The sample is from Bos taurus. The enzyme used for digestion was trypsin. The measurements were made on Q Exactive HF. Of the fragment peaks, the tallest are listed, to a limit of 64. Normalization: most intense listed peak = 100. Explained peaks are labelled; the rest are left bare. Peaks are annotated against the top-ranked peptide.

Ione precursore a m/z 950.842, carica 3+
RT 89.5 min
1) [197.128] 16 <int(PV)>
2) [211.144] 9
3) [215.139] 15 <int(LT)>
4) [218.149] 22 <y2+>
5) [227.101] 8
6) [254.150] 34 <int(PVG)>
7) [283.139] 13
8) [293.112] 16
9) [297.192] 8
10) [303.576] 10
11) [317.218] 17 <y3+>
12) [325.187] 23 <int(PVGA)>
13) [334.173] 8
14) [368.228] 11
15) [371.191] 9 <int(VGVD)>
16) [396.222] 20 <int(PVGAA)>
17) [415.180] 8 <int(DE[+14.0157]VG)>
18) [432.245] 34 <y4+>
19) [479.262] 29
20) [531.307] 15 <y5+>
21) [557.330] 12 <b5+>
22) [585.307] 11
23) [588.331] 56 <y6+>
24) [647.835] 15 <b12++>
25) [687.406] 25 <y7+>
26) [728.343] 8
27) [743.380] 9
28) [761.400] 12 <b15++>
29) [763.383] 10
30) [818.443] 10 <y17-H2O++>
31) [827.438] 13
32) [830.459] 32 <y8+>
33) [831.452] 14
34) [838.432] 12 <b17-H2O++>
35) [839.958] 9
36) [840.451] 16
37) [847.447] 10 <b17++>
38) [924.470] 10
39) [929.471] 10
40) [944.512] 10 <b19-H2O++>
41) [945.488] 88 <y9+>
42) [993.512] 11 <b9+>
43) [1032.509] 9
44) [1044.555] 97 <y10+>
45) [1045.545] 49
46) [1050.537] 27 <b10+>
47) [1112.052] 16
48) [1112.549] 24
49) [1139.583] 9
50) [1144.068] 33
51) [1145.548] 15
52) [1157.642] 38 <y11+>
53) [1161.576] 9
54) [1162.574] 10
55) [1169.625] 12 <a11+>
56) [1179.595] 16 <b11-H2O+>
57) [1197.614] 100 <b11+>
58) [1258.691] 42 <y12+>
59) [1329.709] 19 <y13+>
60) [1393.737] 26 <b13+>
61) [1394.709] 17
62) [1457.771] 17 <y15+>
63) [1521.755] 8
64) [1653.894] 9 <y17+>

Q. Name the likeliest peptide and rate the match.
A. {"KLDSLTTSFGFPVGAATLVDE[+14.0157]VGVDVAK": "90%"}

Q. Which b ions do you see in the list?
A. b5, b9, b10, b11, b12, b13, b15 and b17.

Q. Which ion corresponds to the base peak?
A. Ion b11+ is the peak at m/z 1197.614: the first 11 residues (KLDSLTTSFGF), charge 1+.

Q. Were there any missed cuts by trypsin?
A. After K1; 1 in total.

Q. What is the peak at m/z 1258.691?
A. m/z 1258.691 represents y12+, namely the last 12 residues (TLVDEVGVDVAK), charge 1+.